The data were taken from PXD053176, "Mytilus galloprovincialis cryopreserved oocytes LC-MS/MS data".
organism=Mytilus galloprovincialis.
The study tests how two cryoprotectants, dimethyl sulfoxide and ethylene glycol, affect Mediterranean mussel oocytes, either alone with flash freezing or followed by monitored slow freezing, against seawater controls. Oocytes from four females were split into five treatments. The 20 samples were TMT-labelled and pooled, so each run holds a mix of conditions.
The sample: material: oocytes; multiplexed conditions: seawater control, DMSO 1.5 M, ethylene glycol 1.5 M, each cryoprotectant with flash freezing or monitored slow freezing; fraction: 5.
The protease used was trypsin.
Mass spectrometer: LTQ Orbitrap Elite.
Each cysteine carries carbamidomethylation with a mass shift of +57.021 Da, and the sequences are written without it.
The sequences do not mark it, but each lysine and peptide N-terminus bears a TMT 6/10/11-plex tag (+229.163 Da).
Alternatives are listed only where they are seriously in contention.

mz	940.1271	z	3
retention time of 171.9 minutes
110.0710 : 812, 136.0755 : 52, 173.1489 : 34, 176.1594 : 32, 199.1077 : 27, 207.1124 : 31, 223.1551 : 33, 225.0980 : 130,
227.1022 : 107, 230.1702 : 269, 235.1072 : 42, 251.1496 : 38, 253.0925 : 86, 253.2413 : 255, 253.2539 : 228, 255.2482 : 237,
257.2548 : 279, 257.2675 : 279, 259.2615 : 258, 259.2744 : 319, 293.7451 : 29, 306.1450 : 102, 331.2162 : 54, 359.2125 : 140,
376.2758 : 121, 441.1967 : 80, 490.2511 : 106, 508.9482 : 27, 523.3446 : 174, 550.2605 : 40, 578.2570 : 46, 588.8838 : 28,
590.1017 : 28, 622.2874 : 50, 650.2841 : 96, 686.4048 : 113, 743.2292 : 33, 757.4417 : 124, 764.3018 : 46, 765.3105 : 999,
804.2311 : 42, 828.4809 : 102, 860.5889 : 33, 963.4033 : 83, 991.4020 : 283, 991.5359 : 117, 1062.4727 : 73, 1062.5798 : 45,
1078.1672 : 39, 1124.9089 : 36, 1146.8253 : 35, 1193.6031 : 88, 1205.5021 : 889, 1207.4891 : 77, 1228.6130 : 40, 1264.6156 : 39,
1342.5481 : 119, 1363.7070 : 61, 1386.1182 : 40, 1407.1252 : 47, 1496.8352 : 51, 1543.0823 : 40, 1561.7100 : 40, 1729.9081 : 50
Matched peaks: immonium H (110.0710); immonium Y (136.0755); internal PE-CO (199.1077); internal AY-CO (207.1124); internal HI-CO (223.1551); internal DH-CO (225.0980); internal PE (227.1022); tag ion (230.1702); internal AY (235.1072); internal HI (251.1496); internal DH (253.0925); internal AYA (306.1450); a1 (331.2162); b1 (359.2125); y1 (376.2758); internal DPEV (441.1967); b2 (490.2511); y2 (523.3446); internal PEVDH (578.2570); a3 (622.2874); b3 (650.2841); y3 (686.4048); y4 (757.4417); b4 (765.3105); y5 (828.4809); a6 (963.4033); b6 (991.4020); y6 (991.5359); y7 (1062.5798); y8 (1193.6031); b8 (1205.5021); b9 (1342.5481); y10 (1363.7070)
Possible peptides:
1. EMCDPEVDHIGIMAYAAYFK (prob. 99%)
Modified residues: only the fixed ones | Calculated mass: 2817.3582 Da | Precursor mass error: +0.5 ppm | Explained intensity: 66% | Source protein: Filamin (MGAL_10B000650, A0A8B6DL76) | Protein positions: 314-333 | Species: Mytilus galloprovincialis | Precursor neutral mass: 2817.359 Da | Residues whose order the peaks leave open: P5-E6, V7-D8, G11-I12